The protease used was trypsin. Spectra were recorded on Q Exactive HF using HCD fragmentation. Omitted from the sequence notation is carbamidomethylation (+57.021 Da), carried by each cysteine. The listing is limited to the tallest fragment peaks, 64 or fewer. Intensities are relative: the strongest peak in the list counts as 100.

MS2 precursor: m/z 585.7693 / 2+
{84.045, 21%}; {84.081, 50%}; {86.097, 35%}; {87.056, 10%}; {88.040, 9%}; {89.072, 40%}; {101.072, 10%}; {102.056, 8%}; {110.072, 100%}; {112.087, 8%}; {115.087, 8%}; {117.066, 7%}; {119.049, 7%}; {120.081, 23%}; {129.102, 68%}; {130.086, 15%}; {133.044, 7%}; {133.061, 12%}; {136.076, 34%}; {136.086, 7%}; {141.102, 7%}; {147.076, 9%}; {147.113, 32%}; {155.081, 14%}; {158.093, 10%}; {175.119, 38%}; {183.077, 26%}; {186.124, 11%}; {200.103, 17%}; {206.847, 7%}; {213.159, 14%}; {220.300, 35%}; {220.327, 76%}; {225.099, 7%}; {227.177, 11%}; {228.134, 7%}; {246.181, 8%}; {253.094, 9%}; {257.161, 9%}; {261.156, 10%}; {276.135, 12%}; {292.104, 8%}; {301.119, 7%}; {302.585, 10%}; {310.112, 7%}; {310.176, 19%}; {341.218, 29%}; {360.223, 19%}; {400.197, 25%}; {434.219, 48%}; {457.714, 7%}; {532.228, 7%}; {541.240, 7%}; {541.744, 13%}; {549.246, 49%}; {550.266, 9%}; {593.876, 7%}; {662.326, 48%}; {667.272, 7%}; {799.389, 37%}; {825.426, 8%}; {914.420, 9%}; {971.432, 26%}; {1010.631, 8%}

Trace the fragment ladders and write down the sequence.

A neutral mass of 1169.524 Da follows from the precursor at m/z 585.7693 with charge 2+.

y ladder, read from the C-terminal end, beginning with water plus a proton (19.018):
y1 175.119: +156.101 = R
y3 434.219: +259.100 = a gap that could be C(+57.02) + V, or M + Q
y4 549.246: +115.027 = D
y5 662.326: +113.080 = L/I
y6 799.389: +137.063 = H
y7 914.420: +115.031 = D
y8 971.432: +57.012 = G
Intact peptide (MH+) less the final y ion: 199.10 = a gap that could be A + Q

Partial sequence: <gap 199.10>GDHLD<gap 259.100>R. L is written for L/I.

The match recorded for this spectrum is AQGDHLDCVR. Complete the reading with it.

The gap of 199.10 is AQ, calculated 199.096.
The gap of 259.100 is C(cam)V, calculated 259.099.
Whole peptide: calculated 1169.525 Da, measured 1169.524.

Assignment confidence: 0.99
Fragment ions: y1 175.119, y3 434.219, y4 549.246, y5 662.326, y6 799.389, y6++ 400.197, y7 914.420, y7++ 457.714, y8 971.432, b2 200.103, y1-NH3 158.093, y2-NH3 257.161, y4-NH3 532.228, y9-H2O++ 541.240, y9-NH3++ 541.744, b2-NH3 183.077, DH-CO internal 225.099, DH internal 253.094, Imm-Q-NH3 84.045, Imm-L/I 86.097, Imm-D 88.040, Imm-Q 101.072, Imm-H 110.072, Imm-R-NH3 112.087, Imm-C(cam) 133.044